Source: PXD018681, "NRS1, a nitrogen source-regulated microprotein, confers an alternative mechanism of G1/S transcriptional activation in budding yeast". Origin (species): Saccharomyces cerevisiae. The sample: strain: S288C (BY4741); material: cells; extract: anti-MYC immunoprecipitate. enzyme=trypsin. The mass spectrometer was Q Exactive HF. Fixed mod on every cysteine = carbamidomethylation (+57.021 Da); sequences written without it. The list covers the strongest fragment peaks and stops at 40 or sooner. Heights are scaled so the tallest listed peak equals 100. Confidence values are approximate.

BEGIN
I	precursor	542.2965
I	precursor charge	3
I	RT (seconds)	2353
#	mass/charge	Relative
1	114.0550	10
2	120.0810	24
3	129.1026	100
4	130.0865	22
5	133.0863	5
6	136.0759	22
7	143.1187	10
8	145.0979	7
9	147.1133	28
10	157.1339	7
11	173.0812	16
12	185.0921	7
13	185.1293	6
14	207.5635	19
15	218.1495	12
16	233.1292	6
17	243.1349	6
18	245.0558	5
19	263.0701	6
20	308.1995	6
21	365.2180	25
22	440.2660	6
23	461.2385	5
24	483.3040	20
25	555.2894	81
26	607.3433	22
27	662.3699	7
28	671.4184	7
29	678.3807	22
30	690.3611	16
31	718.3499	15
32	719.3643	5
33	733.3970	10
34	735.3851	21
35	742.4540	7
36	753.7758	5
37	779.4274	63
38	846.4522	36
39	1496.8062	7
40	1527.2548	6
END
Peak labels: y1 +K = 147.11, y2 +A = 218.15, y3 +F = 365.22, y5 +LE = 607.34, y6 +A = 678.38, y7 +T = 779.43, b1 +[Acetyl]-A = 114.06, b2 +A = 185.09, b4 +VR = 440.27, b5 +D = 555.29, b6 +Y = 718.35, b7 +K = 846.45, y1-H2O = 129.10, y1-NH3 = 130.09, a6 = 690.36, internal AL-CO = 157.13, internal AL = 185.13, internal LE = 243.13, internal ALEF = 461.24, imm. F = 120.08, imm. Y = 136.08
Top hit: [Acetyl]-AAVRDYKTALEFAK
Posterior probability: 0.99
Mods: acetylation on the N-terminus; Calculated monoisotopic mass: 1623.8621 Da; Precursor mass error: +3.5 ppm; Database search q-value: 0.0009; Protein match: Inosine-5'-monophosphate dehydrogenase 3 (IMD3, P50095); Order not shown by the fragments: V3-R4, L10-E11